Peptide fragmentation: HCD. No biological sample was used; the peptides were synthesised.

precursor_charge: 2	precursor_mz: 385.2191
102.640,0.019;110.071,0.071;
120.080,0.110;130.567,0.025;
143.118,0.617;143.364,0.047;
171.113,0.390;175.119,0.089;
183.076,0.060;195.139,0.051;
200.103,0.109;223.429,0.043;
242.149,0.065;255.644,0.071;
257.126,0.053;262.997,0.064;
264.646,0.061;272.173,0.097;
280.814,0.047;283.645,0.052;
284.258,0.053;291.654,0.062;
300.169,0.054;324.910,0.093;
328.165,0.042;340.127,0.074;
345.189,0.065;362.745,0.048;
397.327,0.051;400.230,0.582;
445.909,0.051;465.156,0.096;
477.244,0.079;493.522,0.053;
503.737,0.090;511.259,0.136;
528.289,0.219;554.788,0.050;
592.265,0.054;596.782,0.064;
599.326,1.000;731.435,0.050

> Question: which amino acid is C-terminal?
Arginine (R)

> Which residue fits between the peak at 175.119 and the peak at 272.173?
They sit 97.054 apart, and that matches proline (P) (residue mass 97.053).

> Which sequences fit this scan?
AVAQGAPR
Confidence: high

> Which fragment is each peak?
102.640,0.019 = n/a;110.071,0.071 = n/a;
120.080,0.110 = n/a;130.567,0.025 = n/a;
143.118,0.617 = a2;143.364,0.047 = n/a;
171.113,0.390 = b2;175.119,0.089 = y1;
183.076,0.060 = n/a;195.139,0.051 = n/a;
200.103,0.109 = internal AQ;223.429,0.043 = n/a;
242.149,0.065 = b3;255.644,0.071 = n/a;
257.126,0.053 = internal AQG;262.997,0.064 = n/a;
264.646,0.061 = y5^2;272.173,0.097 = y2;
280.814,0.047 = n/a;283.645,0.052 = n/a;
284.258,0.053 = n/a;291.654,0.062 = y6-17^2;
300.169,0.054 = y6^2;324.910,0.093 = n/a;
328.165,0.042 = n/a;340.127,0.074 = n/a;
345.189,0.065 = n/a;362.745,0.048 = n/a;
397.327,0.051 = n/a;400.230,0.582 = y4;
445.909,0.051 = n/a;465.156,0.096 = n/a;
477.244,0.079 = n/a;493.522,0.053 = n/a;
503.737,0.090 = n/a;511.259,0.136 = y5-17;
528.289,0.219 = y5;554.788,0.050 = n/a;
592.265,0.054 = n/a;596.782,0.064 = n/a;
599.326,1.000 = y6;731.435,0.050 = n/a

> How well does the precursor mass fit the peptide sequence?
The computed m/z is 385.2194; the error is therefore -0.8 ppm.